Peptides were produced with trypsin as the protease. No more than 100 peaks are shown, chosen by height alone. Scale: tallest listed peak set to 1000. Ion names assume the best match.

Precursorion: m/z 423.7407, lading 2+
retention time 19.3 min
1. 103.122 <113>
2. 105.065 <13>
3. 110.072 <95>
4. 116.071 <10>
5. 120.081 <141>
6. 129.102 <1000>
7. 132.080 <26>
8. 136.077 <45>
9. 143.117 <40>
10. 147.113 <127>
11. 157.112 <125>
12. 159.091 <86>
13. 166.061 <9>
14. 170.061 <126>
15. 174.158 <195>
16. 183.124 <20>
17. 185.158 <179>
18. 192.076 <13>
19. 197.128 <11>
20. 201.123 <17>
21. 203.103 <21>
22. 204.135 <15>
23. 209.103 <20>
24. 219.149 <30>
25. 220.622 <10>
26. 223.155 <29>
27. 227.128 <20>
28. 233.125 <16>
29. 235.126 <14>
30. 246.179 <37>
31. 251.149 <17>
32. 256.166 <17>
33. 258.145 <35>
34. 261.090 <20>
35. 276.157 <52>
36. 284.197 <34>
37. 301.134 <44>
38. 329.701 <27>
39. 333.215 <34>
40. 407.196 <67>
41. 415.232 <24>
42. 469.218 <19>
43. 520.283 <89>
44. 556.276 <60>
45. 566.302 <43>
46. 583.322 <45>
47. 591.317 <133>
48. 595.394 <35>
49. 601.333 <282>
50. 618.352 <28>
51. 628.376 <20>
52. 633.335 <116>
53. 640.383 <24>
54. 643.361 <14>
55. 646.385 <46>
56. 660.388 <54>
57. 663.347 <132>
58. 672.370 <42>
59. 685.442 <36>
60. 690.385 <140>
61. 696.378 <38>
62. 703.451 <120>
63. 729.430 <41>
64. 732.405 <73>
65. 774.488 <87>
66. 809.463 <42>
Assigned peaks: 129.102 = a(2), 690.385 = y(6), 591.317 = y(5), 147.113 = y(1), 520.283 = y(4), 407.196 = y(3), 276.157 = y(2), 672.370 = y(6)-18, 258.145 = y(2)-18, 284.197 = internal VAL, 415.232 = precursor-17(2+), 256.166 = b(3)
Assignment: GVVALMEK
Reliability: high
Modifications: none; Molecular formula: C37H67N9O11S; Calculated mass: 845.4681 Da; Bonds covered: 6 of 7; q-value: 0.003; Precursor neutral mass: 845.467 Da; Residues the ladder does not order: G1-V2